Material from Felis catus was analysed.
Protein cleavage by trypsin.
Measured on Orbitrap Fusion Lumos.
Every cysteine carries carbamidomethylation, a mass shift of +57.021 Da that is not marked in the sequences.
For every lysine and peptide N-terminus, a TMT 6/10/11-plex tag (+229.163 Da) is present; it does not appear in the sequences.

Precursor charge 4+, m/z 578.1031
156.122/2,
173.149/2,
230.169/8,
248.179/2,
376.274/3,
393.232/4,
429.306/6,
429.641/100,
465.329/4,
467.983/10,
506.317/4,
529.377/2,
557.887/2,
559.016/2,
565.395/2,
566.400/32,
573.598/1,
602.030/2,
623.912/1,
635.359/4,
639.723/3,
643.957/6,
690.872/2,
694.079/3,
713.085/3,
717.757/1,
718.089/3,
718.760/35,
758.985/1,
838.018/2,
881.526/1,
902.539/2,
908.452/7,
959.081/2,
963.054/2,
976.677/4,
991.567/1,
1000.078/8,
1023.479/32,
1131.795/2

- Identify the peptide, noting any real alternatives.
  - YLEGTDDPVKKK (0.99)

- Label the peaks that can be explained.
  y5+++ 429.641, b7 1023.479, y6+++ 467.983, intact tag 230.169, b6 908.452, y5++ 643.957, b3 635.359, b2 506.317, b1 393.232, y11+++ 639.723, y1 376.274, y9+++ 559.016, y9++ 838.018, y10+++ 602.030, y10++ 902.539, y11++ 959.081, y7++ 758.985, parent-H2O++++ 573.598

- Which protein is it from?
  Carboxylic ester hydrolase (CES1, A0ABI7W0T3), residues 379 to 390 (other genes whose proteins hold it: 1).

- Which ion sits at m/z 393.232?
  m/z 393.232 is due to b1, that is, the first residue (Y), charge 1+.

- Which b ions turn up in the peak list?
  b1, b2, b3, b6 and b7.

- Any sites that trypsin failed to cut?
  2: after K10 and K11.